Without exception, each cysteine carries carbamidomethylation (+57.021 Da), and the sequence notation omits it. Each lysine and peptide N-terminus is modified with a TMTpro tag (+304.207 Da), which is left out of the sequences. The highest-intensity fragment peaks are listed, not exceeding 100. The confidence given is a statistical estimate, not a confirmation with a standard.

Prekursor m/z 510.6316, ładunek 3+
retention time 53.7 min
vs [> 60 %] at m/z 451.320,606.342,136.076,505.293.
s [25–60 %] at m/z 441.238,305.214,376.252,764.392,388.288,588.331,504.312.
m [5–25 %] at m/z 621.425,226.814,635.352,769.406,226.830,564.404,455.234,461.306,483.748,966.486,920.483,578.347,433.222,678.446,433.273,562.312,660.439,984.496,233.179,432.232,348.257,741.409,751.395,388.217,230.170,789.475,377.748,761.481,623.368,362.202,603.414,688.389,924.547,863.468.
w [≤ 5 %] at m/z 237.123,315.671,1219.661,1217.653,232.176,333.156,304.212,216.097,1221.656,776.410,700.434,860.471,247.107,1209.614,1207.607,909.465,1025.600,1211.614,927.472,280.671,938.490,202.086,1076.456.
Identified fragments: 451.320 y1+ +K; 564.404 y2+ +L; 621.425 y3+ +G; 678.446 y4+ +G; 761.481 y5+ +T[Dehydrated]; 924.547 y6+ +Y; 1025.600 y7+ +T; 376.252 b1+ +A; 505.293 b2+ +E; 606.342 b3+ +T; 769.406 b4+ +Y; 909.465 b6+ +T[Dehydrated]G; 966.486 b7+ +G; 603.414 y3-H2O+; 660.439 y4-H2O+; 588.331 b3-H2O+; 751.395 b4-H2O+; 348.257 a1+; 578.347 a3+; 741.409 a4+; 938.490 a7+; 247.107 internal-YT[Dehydrated]; 136.076 imm. Y; 305.214 intact tag
Interpretation: AETYT[Dehydrated]GGLK
Match confidence: strong, 90%
Lower-ranked matches: none found
PTMs: dehydration on T5; Precursor mass error: -1.1 ppm; Explained intensity: 57%; Backbone bonds with an ion: 8 of 8; Order taken from the database: none

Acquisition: The proteins were cleaved with trypsin. Spectra were acquired on Orbitrap Fusion Lumos.